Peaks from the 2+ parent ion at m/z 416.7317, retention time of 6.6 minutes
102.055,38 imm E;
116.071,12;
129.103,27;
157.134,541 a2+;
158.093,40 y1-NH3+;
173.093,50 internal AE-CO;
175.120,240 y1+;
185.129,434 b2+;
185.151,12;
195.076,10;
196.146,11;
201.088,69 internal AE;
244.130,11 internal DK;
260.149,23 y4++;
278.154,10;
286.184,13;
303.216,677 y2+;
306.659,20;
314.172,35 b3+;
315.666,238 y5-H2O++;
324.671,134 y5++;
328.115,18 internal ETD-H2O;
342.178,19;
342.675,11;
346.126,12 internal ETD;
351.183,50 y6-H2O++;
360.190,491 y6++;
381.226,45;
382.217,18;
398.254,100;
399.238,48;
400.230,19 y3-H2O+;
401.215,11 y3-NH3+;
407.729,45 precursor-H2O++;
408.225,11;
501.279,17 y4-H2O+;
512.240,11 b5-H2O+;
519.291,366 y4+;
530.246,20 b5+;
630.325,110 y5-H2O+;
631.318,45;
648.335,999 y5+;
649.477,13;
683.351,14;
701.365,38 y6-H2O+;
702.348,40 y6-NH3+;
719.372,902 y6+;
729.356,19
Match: LAETDKR (99%)
Modified residues: none | Calculated mass: 831.4450 Da | Matched intensity: 93% | Bonds covered: 5 of 6 | Residues whose order the peaks leave open: T4-D5

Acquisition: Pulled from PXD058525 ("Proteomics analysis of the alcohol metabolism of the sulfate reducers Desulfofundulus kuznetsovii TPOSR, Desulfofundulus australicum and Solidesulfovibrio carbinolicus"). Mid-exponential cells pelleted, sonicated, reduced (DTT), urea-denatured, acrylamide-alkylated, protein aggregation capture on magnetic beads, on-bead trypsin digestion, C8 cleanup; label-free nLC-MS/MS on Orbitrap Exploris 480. Cleavage enzyme: trypsin. Recorded with HCD fragmentation (instrument: Orbitrap Exploris 480).